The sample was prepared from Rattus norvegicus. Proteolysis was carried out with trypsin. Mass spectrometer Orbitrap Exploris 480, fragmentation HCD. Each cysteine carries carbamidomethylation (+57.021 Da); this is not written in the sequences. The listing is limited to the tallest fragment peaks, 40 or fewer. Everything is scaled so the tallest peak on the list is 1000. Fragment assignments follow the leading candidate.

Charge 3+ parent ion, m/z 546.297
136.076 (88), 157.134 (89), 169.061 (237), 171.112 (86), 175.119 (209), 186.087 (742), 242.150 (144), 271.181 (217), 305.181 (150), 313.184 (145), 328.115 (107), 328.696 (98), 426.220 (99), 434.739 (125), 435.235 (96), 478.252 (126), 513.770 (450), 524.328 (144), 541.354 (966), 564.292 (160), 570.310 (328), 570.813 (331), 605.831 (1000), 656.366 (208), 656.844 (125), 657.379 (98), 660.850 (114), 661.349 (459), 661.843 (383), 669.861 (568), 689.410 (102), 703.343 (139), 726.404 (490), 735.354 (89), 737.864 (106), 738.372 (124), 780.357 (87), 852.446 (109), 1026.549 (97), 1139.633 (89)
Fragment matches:
- b2-NH3, 169.061
- y1, 175.119
- b2, 186.087
- QI internal, 242.150
- y4(2+), 271.181
- PDD internal, 328.115
- y5(2+), 328.696
- y7-NH3(2+), 426.220
- y7(2+), 434.739
- y8(2+), 478.252
- y9(2+), 513.770
- y4-NH3, 524.328
- y4, 541.354
- y10(2+), 570.310
- y10(2+) M+1, 570.813
- y11(2+), 605.831
- y12-H2O(2+), 660.850
- y12-NH3(2+), 661.349
- y12(2+), 669.861
- y13(2+), 726.404
- y9, 1026.549
- y10, 1139.633
Best hit: GQIQALASPDDPIRR
Estimated probability: 99%
Other possibilities: none
Modifications: none
Elemental formula: C69H117N23O23
Theoretical neutral mass: 1635.8693 Da
Intensity explained: 75%
Backbone bonds with an ion: 10 of 14
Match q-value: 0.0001
From protein: T-complex 11 like 1 (Tcp11l1, A0A8I5ZPS2)
Protein positions: 426-440
Taxon: Rattus norvegicus
Measured neutral mass: 1635.869 Da